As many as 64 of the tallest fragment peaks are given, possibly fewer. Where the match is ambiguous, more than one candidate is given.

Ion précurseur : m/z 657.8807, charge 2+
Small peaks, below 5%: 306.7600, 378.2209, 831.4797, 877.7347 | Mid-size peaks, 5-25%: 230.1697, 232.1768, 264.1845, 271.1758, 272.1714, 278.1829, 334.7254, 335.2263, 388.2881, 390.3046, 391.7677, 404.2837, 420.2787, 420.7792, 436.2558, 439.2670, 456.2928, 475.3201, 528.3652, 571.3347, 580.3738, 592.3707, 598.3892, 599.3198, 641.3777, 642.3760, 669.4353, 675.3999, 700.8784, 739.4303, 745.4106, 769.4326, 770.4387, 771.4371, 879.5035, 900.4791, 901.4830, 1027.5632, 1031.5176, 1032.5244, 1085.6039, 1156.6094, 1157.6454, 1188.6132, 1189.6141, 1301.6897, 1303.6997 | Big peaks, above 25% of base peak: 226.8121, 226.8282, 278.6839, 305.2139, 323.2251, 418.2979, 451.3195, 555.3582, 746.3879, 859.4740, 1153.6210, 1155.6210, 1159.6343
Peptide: [TMTpro]-MYFLPAIR [90%]
Modified residues: a TMTpro tag on the N-terminus
Chemical formula: C57[13C]7H100N12[15N]2O13S
Monoisotopic mass: 1313.7491 Da
Mass error: -1.7 ppm
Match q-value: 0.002
Order not fixed by the main ion series: P5-A6, I7-R8
Identified fragments: y2-NH3 at 271.18, whole tag at 305.21, b1 at 436.26, y4-NH3 at 439.27, y4 at 456.29, b2 at 599.32, b3 at 746.39, a4 at 831.48, b4 at 859.47, y7 at 879.50, b6 at 1027.56

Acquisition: The protein sample was treated with trypsin for digestion. The mass spectrometer was Orbitrap Fusion Lumos.